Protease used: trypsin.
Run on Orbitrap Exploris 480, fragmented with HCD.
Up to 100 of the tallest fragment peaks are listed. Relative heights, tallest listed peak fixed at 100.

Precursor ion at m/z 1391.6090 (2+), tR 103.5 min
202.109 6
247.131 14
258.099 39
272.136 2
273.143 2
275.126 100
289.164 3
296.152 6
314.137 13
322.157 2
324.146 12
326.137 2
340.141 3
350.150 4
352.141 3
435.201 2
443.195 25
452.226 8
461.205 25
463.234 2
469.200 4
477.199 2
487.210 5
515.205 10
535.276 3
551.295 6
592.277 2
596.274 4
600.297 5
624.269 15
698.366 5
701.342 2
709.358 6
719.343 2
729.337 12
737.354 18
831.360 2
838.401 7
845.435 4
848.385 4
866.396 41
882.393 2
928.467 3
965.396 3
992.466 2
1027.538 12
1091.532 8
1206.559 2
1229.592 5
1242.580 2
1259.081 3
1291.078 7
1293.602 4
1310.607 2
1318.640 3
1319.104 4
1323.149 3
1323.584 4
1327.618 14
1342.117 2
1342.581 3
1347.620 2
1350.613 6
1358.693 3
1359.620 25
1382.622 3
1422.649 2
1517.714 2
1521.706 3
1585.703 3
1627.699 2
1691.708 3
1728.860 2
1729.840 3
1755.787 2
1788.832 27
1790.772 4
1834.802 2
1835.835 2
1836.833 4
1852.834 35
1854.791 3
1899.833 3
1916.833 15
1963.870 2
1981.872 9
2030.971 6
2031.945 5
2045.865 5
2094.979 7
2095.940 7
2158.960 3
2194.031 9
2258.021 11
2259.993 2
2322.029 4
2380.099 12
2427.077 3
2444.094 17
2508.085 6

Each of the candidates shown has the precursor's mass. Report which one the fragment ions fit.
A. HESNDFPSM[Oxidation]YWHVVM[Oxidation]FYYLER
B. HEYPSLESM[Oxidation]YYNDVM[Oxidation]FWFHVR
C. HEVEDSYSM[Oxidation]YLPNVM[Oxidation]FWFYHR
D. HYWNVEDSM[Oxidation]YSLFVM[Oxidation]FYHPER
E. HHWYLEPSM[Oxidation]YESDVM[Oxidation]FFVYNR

E, that is, HHWYLEPSM[Oxidation]YESDVM[Oxidation]FFVYNR. Matched ions (b and y): 0 for A, 0 for B, 1 for C, 2 for D and 23 for E.

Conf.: 0.99
Marked peaks:
- y2+ +NR, 289.164
- y3+ +Y, 452.226
- y4+ +V, 551.295
- y5+ +F, 698.366
- y6+ +F, 845.435
- y7+ +M[Oxidation], 992.466
- y8+ +V, 1091.532
- y9+ +D, 1206.559
- y10+ +S, 1293.602
- y11+ +E, 1422.649
- y12+ +Y, 1585.703
- y15+ +PSM[Oxidation], 1916.833
- y16+ +E, 2045.865
- y17+ +L, 2158.960
- y18+ +Y, 2322.029
- y19+ +W, 2508.085
- b2+ +HH, 275.126
- b3+ +W, 461.205
- b4+ +Y, 624.269
- b5+ +L, 737.354
- b6+ +E, 866.396
- b13+, 1691.708
- b14+ +V, 1790.772
- y2-NH3+, 272.136
- y3-NH3+, 435.201
- y7-CH4SO+, 928.467
- y8-CH4SO+, 1027.538
- y10-CH4SO+, 1229.592
- y12-CH4SO+, 1521.706
- y15-CH4SO+, 1852.834
- y16-CH4SO+, 1981.872
- y18-CH4SO+, 2258.021
- y19-CH4SO+, 2444.094
- b3-H2O+, 443.195
- b5-H2O+, 719.343
- b6-H2O+, 848.385
- b10-H2O+, 1342.581
- a2+, 247.131
- a4+, 596.274
- a5+, 709.358
- a6+, 838.401
- precursor-CH4SO++, 1359.620
- precursor-H2O++, 1382.622
- internal HW-CO, 296.152
- internal EPS, 314.137
- internal WY-CO, 322.157
- internal HW, 324.146
- internal WY, 350.150
- internal WYL, 463.234
- internal HWY, 487.210
- internal WYLE, 592.277
- internal HWYL, 600.297